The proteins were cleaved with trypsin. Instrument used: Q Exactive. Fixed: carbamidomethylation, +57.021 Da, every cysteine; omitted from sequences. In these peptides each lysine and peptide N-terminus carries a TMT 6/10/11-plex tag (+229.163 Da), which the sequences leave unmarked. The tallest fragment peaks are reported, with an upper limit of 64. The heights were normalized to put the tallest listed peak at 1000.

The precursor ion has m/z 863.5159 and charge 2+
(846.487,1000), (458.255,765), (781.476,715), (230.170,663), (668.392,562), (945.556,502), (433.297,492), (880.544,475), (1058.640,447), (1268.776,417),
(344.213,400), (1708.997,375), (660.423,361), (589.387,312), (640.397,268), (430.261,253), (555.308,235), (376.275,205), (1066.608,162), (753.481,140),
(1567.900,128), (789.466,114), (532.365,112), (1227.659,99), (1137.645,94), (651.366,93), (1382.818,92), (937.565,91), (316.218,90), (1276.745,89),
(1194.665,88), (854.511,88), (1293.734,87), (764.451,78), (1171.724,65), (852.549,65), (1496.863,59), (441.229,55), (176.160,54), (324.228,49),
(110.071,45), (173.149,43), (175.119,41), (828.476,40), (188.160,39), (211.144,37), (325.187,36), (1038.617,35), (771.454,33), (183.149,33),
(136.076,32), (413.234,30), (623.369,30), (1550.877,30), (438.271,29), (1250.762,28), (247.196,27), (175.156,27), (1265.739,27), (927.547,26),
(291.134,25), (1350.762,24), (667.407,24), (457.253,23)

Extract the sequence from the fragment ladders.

The 2+ precursor ion, m/z 863.5159, has neutral mass 1725.017 Da.

Start at 19.018 (water plus a proton) and follow the y series from the C-terminus:
y1 376.275: +357.257 = K(+229.16)
y2 433.297: +57.022 = G
y3 532.365: +99.068 = V
y4 589.387: +57.022 = G
y5 660.423: +71.036 = A
y6 789.466: +129.043 = E
y7 846.487: +57.021 = G
y8 945.556: +99.069 = V
y9 1058.640: +113.084 = L/I
y10 1171.724: +113.084 = L/I
y11 1268.776: +97.052 = P
y12 1382.818: +114.042 = N
From the final y ion to the full peptide (MH+): 343.21 = N with the terminal +229.16

Starting from a proton (1.007), the b series reads from the N-terminus:
b1 344.213: +343.206 = N with the terminal +229.16
b2 458.255: +114.042 = N
b3 555.308: +97.053 = P
b4 668.392: +113.084 = L/I
b5 781.476: +113.084 = L/I
b6 880.544: +99.068 = V
b7 937.565: +57.021 = G
b8 1066.608: +129.043 = E
b9 1137.645: +71.037 = A
b10 1194.665: +57.020 = G
b11 1293.734: +99.069 = V
b12 1350.762: +57.028 = G
From the end of the b ladder to the whole peptide (MH+, less water): 357.25 = K(+229.16)

The match is the peptide NNPILVGEAGVGK. Its calculated mass is 1725.019 Da. The steps do not tell L from I, so the letters chosen there are not shown by the ladders.

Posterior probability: 99%
Ions assigned: 376.275 -> y1; 433.297 -> y2; 532.365 -> y3; 589.387 -> y4; 660.423 -> y5; 789.466 -> y6; 846.487 -> y7; 945.556 -> y8; 1058.640 -> y9; 1171.724 -> y10; 1268.776 -> y11; 1382.818 -> y12; 344.213 -> b1; 458.255 -> b2; 555.308 -> b3; 668.392 -> b4; 781.476 -> b5; 880.544 -> b6; 937.565 -> b7; 1066.608 -> b8; 1137.645 -> b9; 1194.665 -> b10; 1293.734 -> b11; 1350.762 -> b12; 771.454 -> y6-H2O; 828.476 -> y7-H2O; 927.547 -> y8-H2O; 1250.762 -> y11-H2O; 441.229 -> b2-NH3; 651.366 -> b4-NH3; 764.451 -> b5-NH3; 316.218 -> a1; 430.261 -> a2; 640.397 -> a4; 753.481 -> a5; 852.549 -> a6; 1038.617 -> a8; 1265.739 -> a11; 854.511 -> parent-H2O 2+; 183.149 -> internal PI-CO; 211.144 -> internal PI; 324.228 -> internal PIL; 325.187 -> internal NPI; 438.271 -> internal NPIL; 230.170 -> tag ion